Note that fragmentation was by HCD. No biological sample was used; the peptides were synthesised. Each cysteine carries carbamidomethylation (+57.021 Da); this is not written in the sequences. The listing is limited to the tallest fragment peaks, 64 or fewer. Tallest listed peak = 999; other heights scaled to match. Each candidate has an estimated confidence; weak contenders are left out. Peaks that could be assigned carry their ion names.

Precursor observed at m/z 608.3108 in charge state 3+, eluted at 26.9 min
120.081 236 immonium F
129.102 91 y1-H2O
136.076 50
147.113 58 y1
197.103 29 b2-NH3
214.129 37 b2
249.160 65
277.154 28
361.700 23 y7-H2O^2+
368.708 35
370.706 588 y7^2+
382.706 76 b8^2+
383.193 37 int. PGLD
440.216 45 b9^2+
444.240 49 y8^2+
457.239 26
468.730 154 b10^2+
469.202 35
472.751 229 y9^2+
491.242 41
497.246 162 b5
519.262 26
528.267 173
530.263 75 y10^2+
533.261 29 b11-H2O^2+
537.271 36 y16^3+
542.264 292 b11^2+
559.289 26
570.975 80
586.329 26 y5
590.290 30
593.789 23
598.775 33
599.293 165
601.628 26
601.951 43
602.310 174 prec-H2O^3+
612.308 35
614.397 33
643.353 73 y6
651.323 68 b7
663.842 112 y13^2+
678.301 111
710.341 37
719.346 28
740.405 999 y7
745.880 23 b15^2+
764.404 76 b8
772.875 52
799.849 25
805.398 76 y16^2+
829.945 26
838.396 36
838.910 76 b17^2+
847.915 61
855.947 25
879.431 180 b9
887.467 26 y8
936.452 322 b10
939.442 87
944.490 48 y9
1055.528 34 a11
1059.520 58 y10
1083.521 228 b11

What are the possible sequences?
GRPGEPGLDGFPGPRGEK, 99%